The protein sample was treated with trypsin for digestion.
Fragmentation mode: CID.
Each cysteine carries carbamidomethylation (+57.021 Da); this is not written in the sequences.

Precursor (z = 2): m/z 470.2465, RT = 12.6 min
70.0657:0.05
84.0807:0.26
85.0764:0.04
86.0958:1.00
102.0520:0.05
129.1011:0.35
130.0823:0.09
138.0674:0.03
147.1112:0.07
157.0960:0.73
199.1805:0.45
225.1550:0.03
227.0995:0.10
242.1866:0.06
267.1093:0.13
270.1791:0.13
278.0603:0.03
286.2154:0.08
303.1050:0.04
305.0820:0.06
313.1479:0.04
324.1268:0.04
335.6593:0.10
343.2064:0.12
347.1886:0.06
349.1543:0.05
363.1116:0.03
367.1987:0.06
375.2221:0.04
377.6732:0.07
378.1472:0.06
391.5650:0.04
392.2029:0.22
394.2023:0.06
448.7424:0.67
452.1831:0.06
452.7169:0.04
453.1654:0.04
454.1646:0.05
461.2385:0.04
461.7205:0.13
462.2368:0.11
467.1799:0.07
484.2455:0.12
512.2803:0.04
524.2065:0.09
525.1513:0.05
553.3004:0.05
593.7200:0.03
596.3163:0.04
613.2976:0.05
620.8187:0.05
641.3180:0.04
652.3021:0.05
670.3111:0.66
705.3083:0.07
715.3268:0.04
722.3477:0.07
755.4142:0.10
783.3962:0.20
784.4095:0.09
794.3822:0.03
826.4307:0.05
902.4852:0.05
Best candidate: [+43.0058]-LIGEHEAK, 80% or other, 20%
Measured neutral mass: 938.478 Da
Peak annotations: 147.1112 [y1] | 347.1886 [y3] | 484.2455 [y4] | 613.2976 [y5] | 670.3111 [y6] | 335.6593 [y6^2+] | 783.3962 [y7] | 392.2029 [y7^2+] | 157.0960 [b1] | 270.1791 [b2] | 722.3477 [b6] | 652.3021 [y6-H2O] | 129.1011 [a1] | 242.1866 [a2] | 461.2385 [precursor-H2O^2+] | 267.1093 [internal-EH] | 324.1268 [internal-GEH] | 84.0807 [Imm-K-NH3] | 86.0958 [Imm-L/I]